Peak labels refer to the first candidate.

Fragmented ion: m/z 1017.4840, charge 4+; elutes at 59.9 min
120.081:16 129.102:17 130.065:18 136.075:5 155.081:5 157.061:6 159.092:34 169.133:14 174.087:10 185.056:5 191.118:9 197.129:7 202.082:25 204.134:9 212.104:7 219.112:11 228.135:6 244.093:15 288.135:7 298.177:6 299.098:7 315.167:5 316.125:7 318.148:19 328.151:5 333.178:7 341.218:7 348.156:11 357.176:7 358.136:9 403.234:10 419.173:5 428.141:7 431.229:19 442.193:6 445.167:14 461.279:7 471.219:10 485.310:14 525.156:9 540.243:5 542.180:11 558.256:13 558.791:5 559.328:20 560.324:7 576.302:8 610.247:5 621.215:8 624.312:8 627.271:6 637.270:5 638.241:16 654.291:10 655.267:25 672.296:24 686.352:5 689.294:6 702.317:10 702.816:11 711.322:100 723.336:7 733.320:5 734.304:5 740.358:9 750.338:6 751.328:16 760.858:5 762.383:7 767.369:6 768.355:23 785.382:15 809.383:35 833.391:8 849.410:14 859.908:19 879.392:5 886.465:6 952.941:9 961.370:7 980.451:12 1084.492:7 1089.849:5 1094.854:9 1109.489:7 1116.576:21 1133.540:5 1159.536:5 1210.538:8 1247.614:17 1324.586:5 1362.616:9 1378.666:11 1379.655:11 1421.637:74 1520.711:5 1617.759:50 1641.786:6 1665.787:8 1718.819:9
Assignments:
y2 +GK 204.134
y3 +E 333.178
y4 +K 461.279
y5 +D 576.302
y6 +W 762.383
y7 +S 849.410
y8 +M 980.451
y9 +E 1109.489
y10 +T 1210.538
y11 +N 1324.586
y12 +P 1421.637
y12^2 711.322
y13 +V 1520.711
y13^2 760.858
y14 +P 1617.759
y14^2 809.383
y15 +T 1718.819
y15^2 859.908
y16^2 +W 952.941
y21^3 833.391
y23^2 +PE 1362.616
y28^2 1641.786
y28^3 1094.854
b2 +NS 202.082
b3 +N 316.125
b4 +E 445.167
b6 +NL 672.296
b7 +L 785.382
y1-H2O 129.102
y3-H2O 315.167
y12-H2O^2 702.317
y12-NH3^2 702.816
b2-NH3 185.056
b3-NH3 299.098
b4-NH3 428.141
b5-NH3 542.180
b6-H2O 654.291
b6-NH3 655.267
b7-H2O 767.369
b7-NH3 768.355
a2 174.087
a3 288.135
int PG 155.081
int PV-CO 169.133
int PV 197.129
int PN 212.104
int NL 228.135
int NE 244.093
int TPV 298.177
int PGY 318.148
int PET 328.151
int NLL 341.218
int ENL 357.176
int NEN 358.136
int MWT 419.173
int LPGY 431.229
int PNTE 442.193
int NENL 471.219
int PGYLK 559.328
imm(Y) 136.075
imm(W) 159.092
Top hit: NSNENLLPGYLKPETMVMMWTPVPNTEMSWDKEGK [high]
Modifications: none; Calculated monoisotopic mass: 4065.8985 Da; Error: +2.1 ppm; Intensity explained: 71%; Bond coverage: 22 of 34; Protein match: Serine beta-lactamase-like protein LACTB, mitochondrial (LACTB, P83111); Residues: 425-459; Species: Homo sapiens; Order not fixed by the main ion series: N1-S2, N5-L6, P8-K12, P13-E14, T15-M19, G34-K35

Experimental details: organism=Homo sapiens. The protein sample was treated with trypsin for digestion. Fragmented by HCD.